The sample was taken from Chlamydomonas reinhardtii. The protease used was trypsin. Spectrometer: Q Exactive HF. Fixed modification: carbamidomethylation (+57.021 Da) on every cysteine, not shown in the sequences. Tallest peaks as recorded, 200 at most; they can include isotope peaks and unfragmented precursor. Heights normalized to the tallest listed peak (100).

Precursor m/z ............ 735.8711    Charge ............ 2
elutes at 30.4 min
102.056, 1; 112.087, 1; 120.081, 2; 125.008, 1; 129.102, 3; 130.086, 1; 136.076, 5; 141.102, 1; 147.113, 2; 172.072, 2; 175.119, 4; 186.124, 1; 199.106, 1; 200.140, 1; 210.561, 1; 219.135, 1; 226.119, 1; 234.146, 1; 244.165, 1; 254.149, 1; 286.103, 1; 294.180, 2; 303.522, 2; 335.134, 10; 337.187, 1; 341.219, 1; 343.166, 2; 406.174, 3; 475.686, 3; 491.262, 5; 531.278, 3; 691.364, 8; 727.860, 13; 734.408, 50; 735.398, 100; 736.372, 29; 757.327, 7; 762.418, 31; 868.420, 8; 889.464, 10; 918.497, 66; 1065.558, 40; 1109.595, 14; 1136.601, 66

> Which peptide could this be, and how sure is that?
NGYAFGVATVSTQR, probability 99%

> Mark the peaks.
918.497 (y9) | 1136.601 (y11) | 1065.558 (y10) | 762.418 (y7) | 335.134 (b3) | 691.364 (y6) | 136.076 (Y immonium) | 491.262 (y4) | 175.119 (y1) | 406.174 (b4) | 172.072 (b2) | 120.081 (F immonium) | 112.087 (R-NH3 immonium)

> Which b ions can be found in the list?
b2, b3 and b4.

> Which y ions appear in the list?
y1, y4, y6, y7, y9, y10 and y11.